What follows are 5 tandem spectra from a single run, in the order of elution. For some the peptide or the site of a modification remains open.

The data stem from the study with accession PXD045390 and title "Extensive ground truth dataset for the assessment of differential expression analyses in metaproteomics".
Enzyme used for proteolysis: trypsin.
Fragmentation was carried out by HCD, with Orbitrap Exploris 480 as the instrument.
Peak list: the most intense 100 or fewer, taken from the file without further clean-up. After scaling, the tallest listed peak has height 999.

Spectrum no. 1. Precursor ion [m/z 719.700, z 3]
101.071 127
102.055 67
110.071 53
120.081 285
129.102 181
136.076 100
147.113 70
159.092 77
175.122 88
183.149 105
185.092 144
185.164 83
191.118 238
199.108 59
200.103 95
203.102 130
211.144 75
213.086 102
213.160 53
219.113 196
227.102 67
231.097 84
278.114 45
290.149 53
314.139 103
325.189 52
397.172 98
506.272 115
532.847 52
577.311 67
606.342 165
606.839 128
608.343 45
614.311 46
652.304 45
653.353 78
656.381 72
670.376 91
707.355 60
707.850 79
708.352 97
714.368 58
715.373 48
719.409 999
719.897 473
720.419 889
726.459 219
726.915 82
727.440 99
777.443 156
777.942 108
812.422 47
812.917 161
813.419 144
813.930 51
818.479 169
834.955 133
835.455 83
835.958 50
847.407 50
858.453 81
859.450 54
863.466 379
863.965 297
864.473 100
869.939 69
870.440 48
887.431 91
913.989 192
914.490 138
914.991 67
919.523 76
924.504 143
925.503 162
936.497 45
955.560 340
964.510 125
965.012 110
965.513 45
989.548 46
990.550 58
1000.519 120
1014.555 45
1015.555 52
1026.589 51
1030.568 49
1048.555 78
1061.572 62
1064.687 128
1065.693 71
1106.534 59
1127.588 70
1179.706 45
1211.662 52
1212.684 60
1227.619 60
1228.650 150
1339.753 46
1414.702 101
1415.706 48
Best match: AFAQNPIWTSDPIHAPYAR isolated at M+2
P(correct): 85%
Other contenders: AFAQN[Deamidated]PIWTSDPIHAPYAR isolated at M+1, 10%
Elemental formula: C100H143N27O27; Neutral mass: 2156.078 Da (M+2 peak)
Ion assignments for the leading candidate:
101.071: imm. Q
110.071: imm. H
120.081: imm. F
136.076: imm. Y
159.092: imm. W
175.122: y(1)+
191.118: a(2)+
219.113: b(2)+
290.149: b(3)+
506.272: y(4)+
577.311: y(5)+
614.311: y(11)++
707.355: y(12)++
714.368: y(6)+
715.373: y(6)+ isotope
812.422: y(14)++
812.917: y(14)++ isotope
813.419: y(14)++ 2nd isotope
924.504: y(8)+
925.503: y(8)+ isotope
1227.619: y(11)+

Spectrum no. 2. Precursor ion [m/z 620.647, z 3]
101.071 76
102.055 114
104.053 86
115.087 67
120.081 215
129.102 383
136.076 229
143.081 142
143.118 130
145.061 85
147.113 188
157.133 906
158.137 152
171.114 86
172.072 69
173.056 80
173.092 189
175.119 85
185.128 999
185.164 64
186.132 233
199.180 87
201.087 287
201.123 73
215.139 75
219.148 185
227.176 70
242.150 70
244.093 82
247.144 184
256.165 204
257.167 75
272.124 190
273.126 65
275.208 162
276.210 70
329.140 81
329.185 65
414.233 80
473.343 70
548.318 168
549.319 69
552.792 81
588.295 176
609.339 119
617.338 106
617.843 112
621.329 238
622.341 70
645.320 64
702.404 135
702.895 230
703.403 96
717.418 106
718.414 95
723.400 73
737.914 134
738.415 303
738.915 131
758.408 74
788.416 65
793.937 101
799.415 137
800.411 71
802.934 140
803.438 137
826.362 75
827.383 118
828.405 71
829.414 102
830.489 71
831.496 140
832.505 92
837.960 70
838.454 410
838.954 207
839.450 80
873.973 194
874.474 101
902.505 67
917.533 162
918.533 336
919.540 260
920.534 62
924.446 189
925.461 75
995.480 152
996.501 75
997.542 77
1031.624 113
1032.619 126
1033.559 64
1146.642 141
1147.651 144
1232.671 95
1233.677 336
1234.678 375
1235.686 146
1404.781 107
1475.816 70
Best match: DGN[Deamidated]GANLLAMVSKPGTASR
P(correct): 55%
Other contenders: DGNGAN[Deamidated]LLAMVSKPGTASR, 25%
Neutral mass: 1858.919 Da
Ion assignments for the leading candidate:
104.053: imm. M
145.061: a(2)+
173.056: b(2)+
175.119: y(1)+
552.792: y(11)++
609.339: y(12)++
758.408: y(15)++
827.383: b(9)+
902.505: y(9)+
1033.559: y(10)+

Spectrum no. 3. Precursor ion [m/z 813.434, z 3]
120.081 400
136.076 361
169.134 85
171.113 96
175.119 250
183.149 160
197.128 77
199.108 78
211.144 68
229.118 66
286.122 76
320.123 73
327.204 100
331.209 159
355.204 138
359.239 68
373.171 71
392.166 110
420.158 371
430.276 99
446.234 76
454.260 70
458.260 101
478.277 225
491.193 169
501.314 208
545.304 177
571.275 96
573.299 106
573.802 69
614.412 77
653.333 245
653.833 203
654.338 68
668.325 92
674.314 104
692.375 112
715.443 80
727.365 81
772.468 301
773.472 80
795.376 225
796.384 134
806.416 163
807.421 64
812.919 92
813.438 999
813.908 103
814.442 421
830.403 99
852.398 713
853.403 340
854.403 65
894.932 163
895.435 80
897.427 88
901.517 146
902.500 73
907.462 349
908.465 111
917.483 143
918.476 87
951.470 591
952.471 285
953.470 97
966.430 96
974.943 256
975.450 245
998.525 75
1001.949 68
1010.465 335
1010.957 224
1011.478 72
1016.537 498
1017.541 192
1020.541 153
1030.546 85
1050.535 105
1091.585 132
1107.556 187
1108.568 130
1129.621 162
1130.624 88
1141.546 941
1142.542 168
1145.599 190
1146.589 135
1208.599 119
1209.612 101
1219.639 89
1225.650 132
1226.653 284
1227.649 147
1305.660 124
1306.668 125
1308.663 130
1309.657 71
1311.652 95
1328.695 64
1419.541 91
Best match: LAHGVPVGGELDYLDEGTLAAALR isolated at M+1
P(correct): 99%
Elemental formula: C108H173N29O35; Neutral mass: 2437.280 Da (M+1 peak)
Ion assignments:
136.076: imm. Y
175.119: y(1)+
327.204: LAAA internal
359.239: y(3)+
430.276: y(4)+
478.277: b(5)+
501.314: y(5)+
573.299: b(12)++
573.802: b(12)++ isotope
715.443: y(7)+
772.468: y(8)+
773.472: y(8)+ isotope
901.517: y(9)+
917.483: b(10)+
998.525: y(10)-H2O+
1016.537: y(10)+
1017.541: y(10)+ isotope
1129.621: y(11)+
1130.624: y(11)+ isotope
1145.599: b(12)+
1308.663: b(13)+
1309.657: b(13)+ isotope

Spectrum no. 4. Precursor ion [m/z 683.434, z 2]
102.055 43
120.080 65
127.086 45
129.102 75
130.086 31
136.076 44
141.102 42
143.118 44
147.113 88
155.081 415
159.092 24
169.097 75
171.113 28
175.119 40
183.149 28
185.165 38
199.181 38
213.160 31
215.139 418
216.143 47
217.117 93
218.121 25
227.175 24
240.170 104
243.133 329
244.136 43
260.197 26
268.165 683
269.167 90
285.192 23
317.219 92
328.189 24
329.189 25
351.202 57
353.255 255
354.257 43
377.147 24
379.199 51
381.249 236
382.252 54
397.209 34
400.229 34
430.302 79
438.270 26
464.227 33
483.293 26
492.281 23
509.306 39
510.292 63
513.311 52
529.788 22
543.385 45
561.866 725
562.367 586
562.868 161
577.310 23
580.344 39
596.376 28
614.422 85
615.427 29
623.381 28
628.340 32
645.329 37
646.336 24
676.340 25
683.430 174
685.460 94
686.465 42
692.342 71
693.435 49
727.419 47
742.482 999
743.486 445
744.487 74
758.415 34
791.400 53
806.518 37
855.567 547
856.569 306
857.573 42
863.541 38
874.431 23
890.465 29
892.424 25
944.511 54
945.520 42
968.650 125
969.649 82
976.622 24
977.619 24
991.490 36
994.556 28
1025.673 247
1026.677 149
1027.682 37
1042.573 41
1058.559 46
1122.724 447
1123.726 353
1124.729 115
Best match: IEPGLIGAALLGLK isolated at M+1
P(correct): 99%
Elemental formula: C64H113N15O17; Neutral mass: 1364.853 Da (M+1 peak)
Ion assignments:
102.055: imm. E
127.086: PG-CO internal
129.102: y(1)-H2O+
130.086: y(1)-NH3+
143.118: GL-CO internal
147.113: y(1)+
155.081: PG internal
171.113: GL internal
199.181: LI-CO internal
215.139: a(2)+
216.143: a(2)+ isotope
227.175: LI internal
243.133: b(2)+
244.136: b(2)+ isotope
260.197: y(2)+
268.165: PGL internal
269.167: PGL internal isotope
317.219: y(3)+
379.199: b(4)-H2O+
381.249: PGLI internal
382.252: PGLI internal isotope
397.209: b(4)+
430.302: y(4)+
438.270: PGLIG internal
492.281: b(5)-H2O+
509.306: PGLIGA internal
510.292: b(5)+
543.385: y(5)+
561.866: y(12)++
562.367: y(12)++ isotope
562.868: y(12)++ 2nd isotope
614.422: y(6)+
615.427: y(6)+ isotope
623.381: b(6)+
685.460: y(7)+
686.465: y(7)+ isotope
742.482: y(8)+
743.486: y(8)+ isotope
744.487: y(8)+ 2nd isotope
855.567: y(9)+
856.569: y(9)+ isotope
857.573: y(9)+ 2nd isotope
968.650: y(10)+
969.649: y(10)+ isotope
1025.673: y(11)+
1026.677: y(11)+ isotope
1027.682: y(11)+ 2nd isotope
1122.724: y(12)+
1123.726: y(12)+ isotope
1124.729: y(12)+ 2nd isotope

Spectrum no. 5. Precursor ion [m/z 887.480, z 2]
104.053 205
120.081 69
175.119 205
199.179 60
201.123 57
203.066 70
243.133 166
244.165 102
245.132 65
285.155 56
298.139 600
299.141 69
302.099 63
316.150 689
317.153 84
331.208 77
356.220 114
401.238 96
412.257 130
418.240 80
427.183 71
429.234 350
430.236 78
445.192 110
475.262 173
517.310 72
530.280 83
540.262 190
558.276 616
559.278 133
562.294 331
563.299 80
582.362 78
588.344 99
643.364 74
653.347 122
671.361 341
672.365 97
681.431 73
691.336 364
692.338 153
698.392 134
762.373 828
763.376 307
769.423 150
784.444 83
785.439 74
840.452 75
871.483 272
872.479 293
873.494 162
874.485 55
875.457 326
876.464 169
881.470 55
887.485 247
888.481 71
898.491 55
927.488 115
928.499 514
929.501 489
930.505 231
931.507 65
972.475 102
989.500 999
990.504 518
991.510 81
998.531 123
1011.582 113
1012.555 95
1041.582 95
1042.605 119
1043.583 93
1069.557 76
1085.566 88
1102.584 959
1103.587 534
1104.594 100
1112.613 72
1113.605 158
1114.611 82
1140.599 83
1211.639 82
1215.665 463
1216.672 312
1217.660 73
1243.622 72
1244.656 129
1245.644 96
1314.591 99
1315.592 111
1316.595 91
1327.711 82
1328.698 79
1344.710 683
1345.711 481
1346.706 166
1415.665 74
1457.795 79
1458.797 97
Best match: DSLIEILNLAESGSGVR isolated at M+1
P(correct): 99%
Elemental formula: C75H129N21O28; Neutral mass: 1772.945 Da (M+1 peak)
Ion assignments:
175.119: y(1)+
201.123: SL internal
203.066: b(2)+
243.133: IE internal
298.139: b(3)-H2O+
299.141: b(3)-H2O+ isotope
316.150: b(3)+
317.153: b(3)+ isotope
331.208: y(3)+
356.220: LIE internal
401.238: a(4)+
412.257: LNLA internal
418.240: y(4)+
429.234: b(4)+
430.236: b(4)+ isotope
475.262: y(5)+
530.280: a(5)+
540.262: b(5)-H2O+
558.276: b(5)+
559.278: b(5)+ isotope
562.294: y(6)+
563.299: y(6)+ isotope
643.364: a(6)+
653.347: b(6)-H2O+
671.361: b(6)+
672.365: b(6)+ isotope
691.336: y(7)+
692.338: y(7)+ isotope
762.373: y(8)+
763.376: y(8)+ isotope
784.444: b(7)+
875.457: y(9)+
876.464: y(9)+ isotope
898.491: b(8)+
972.475: y(10)-NH3+
989.500: y(10)+
990.504: y(10)+ isotope
991.510: y(10)+ 2nd isotope
1085.566: y(11)-NH3+
1102.584: y(11)+
1103.587: y(11)+ isotope
1104.594: y(11)+ 2nd isotope
1215.665: y(12)+
1216.672: y(12)+ isotope
1344.710: y(13)+
1345.711: y(13)+ isotope
1346.706: y(13)+ 2nd isotope
1457.795: y(14)+
1458.797: y(14)+ isotope